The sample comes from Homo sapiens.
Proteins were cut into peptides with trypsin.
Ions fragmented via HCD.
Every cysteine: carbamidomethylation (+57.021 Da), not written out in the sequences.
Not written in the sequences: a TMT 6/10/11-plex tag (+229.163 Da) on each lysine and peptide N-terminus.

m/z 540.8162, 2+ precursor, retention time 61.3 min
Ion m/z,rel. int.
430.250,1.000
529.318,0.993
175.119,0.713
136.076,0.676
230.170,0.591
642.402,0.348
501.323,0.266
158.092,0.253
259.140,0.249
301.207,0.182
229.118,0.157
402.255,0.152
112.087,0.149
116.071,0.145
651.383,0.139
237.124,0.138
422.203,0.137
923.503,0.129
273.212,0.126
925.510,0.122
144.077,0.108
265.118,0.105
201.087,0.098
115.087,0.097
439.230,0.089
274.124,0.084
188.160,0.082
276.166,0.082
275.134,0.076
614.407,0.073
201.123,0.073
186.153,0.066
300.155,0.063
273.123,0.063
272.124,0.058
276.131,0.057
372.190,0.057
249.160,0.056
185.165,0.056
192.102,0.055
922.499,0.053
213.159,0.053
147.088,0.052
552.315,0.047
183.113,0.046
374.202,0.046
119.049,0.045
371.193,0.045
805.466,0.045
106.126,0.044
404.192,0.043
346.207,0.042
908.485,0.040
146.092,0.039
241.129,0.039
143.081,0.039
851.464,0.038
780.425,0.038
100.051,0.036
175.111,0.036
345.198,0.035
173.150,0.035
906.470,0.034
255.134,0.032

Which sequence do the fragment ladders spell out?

Charge 2+ and m/z 540.8162 put the neutral mass of the precursor at 1079.618 Da.

y fragments, read from the C-terminus, starting with one water and one proton (19.018):
y1 175.119: +156.101 = R
y2 276.166: +101.047 = T
y3 439.230: +163.064 = Y
y4 552.315: +113.085 = L/I
y5 651.383: +99.068 = V
y6 780.425: +129.042 = a gap consistent with E
Last y ion to MH+: 300.20 = A with the terminal +229.16

b series from the N-terminal end, starting value H+ (1.007):
b1 301.207: +300.200 = A with the terminal +229.16
b2 430.250: +129.043 = a gap consistent with E
b3 529.318: +99.068 = V
b4 642.402: +113.084 = L/I
b5 805.466: +163.064 = Y
What is left from the last b ion to MH+ less water: 257.15 = a gap consistent with R + T

The steps fix A(129.043 Da)VLYTR, where a mass stands for residues that they leave open. Each L may be isoleucine.

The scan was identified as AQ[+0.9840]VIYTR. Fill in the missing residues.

Q[+0.9840] accounts for the 129.043 gap (calc. 129.043).
Its calculated mass is 1079.618 Da, and the precursor gives 1079.618.

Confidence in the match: 0.99
Annotation: immonium R-NH3 112.087 | immonium Y 136.076 | y1-NH3 158.092 | y1 175.119 | internal VI-CO 185.165 | internal Q[+0.9840]V-CO 201.123 | internal VI 213.159 | internal Q[+0.9840]V 229.118 | cleaved tag 230.170 | internal YT-CO 237.124 | y2-NH3 259.140 | internal YT 265.118 | a1 273.212 | y2 276.166 | b1 301.207 | a2 402.255 | y3-NH3 422.203 | b2 430.250 | y3 439.230 | a3 501.323 | b3 529.318 | y4 552.315 | a4 614.407 | b4 642.402 | y5 651.383 | y6 780.425 | b5 805.466